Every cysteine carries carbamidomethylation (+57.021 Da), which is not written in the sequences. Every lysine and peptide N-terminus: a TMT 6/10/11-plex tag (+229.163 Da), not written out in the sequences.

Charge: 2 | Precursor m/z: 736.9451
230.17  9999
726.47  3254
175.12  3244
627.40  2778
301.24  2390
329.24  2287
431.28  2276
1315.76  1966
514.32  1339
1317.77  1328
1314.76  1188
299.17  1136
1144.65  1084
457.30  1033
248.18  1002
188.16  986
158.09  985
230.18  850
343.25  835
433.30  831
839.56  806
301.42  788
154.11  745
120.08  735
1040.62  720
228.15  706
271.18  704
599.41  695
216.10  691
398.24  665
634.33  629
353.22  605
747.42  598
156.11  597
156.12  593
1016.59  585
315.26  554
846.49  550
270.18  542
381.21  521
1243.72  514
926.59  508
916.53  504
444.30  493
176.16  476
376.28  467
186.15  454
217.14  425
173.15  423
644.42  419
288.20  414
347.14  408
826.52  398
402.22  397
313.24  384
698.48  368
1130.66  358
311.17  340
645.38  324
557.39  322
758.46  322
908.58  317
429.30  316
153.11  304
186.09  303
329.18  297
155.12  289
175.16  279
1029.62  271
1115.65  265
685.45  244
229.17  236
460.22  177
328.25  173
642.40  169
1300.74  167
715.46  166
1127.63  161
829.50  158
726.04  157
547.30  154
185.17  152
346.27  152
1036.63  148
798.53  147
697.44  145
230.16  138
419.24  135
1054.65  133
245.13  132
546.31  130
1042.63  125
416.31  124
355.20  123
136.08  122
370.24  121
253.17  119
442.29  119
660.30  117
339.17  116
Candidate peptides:
1. VQGLVISQMLR (very strong, 99%)
Modifications: only the fixed ones; Molecular formula: C62[13C]4H118N17[15N]O17S; Calculated monoisotopic mass: 1471.8748 Da; Precursor error: +0.6 ppm; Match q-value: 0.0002; Precursor neutral mass: 1471.876 Da
Explained peaks: {"175.12": "y1+", "288.20": "y2+", "419.24": "y3+", "547.30": "y4+", "634.33": "y5+", "747.42": "y6+", "846.49": "y7+", "1016.59": "y9+", "1144.65": "y10+", "329.24": "b1+", "457.30": "b2+", "514.32": "b3+", "627.40": "b4+", "726.47": "b5+", "839.56": "b6+", "926.59": "b7+", "1054.65": "b8+", "158.09": "y1-NH3+", "271.18": "y2-NH3+", "402.22": "y3-NH3+", "1127.63": "y10-NH3+", "908.58": "b7-H2O+", "1036.63": "b8-H2O+", "301.24": "a1+", "429.30": "a2+", "599.41": "a4+", "698.48": "a5+", "270.18": "int(GLV)", "299.17": "int(QGL)", "311.17": "int(ISQ-H2O)", "329.18": "int(ISQ)", "347.14": "int(SQM)", "398.24": "int(QGLV)", "460.22": "int(ISQM)", "230.17": "tag ion"}

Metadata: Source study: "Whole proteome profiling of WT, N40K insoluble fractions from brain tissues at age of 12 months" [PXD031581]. Sampled organism(s): Mus musculus. Hippocampus extracted with RIPA; insoluble pellet in 8 M urea/2% SDS, in-gel digestion, TMT labeling, basic pH RP-HPLC into 80 fractions, 2.5 h C18 nanoLC gradient, Q Exactive HF data-dependent MS/MS. The sample: run type: fraction series; material: hippocampus; time: 12 months of age; extract: RIPA-insoluble fraction (8 M urea, 2% SDS); tmt mix: wild type and N40K transgenic; fraction: 33. The peptides come from proteins digested with trypsin. Spectra were acquired by HCD fragmentation; the instrument was Q Exactive HF.